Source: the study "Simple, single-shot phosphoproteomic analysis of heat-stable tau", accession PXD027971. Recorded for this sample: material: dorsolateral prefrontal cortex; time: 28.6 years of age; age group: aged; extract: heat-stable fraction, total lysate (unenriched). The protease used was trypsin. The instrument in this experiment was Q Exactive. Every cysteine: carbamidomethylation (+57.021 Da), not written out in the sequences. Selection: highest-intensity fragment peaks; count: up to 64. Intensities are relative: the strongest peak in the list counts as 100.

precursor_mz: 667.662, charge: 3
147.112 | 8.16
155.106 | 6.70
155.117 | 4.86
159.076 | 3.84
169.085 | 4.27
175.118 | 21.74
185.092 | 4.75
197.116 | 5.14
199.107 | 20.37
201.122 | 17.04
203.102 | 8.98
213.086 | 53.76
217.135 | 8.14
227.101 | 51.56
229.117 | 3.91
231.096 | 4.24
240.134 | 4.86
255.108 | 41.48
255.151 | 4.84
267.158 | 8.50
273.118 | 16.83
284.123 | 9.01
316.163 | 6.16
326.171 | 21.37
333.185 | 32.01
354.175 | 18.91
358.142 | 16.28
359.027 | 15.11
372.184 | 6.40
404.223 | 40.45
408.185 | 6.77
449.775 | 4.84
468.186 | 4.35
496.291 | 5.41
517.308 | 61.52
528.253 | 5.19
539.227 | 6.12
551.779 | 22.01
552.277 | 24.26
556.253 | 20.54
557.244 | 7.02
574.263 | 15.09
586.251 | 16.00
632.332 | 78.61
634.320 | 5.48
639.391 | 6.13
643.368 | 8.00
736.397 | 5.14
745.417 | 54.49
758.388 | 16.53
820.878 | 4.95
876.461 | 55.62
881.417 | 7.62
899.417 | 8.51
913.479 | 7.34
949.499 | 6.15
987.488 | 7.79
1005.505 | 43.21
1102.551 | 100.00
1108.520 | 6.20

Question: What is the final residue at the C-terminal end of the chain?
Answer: R = arginine.

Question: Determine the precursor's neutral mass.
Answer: Neutral mass: 1999.964 Da; formula: (m/z − 1.00728) × 3.

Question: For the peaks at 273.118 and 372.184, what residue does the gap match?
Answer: The two peaks differ by 99.066; this matches valine (V), residue mass 99.068.

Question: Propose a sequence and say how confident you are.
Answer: NGTVMAPDLPEMLDLAGTR (prob. 0.99)

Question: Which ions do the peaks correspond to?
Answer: y10 1102.551 | y6 632.332 | y5 517.308 | y8 876.461 | y7 745.417 | int PD 213.086 | int PE 227.101 | y9 1005.505 | b3-H2O 255.108 | y4 404.223 | y3 333.185 | y10++ 13C 552.277 | y10++ 551.779 | y1 175.118 | int PDL 326.171 | b6-H2O 556.253 | int PE-CO 199.107 | b4-H2O 354.175 | int TV 201.122 | b3 273.118 | int PEM 358.142 | int PEMLD 586.251 | b6 574.263 | int APD 284.123 | b9 899.417 | y9-H2O 987.488 | b9-H2O 881.417 | b4 372.184 | y3-NH3 316.163 | int PD-CO 185.092 | int DL 229.117 | int GT 159.076

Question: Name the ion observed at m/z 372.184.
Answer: For m/z 372.184, the assignment is b4: the first 4 residues (NGTV), charge 1+.

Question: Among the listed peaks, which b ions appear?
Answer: b3, b4, b6 and b9.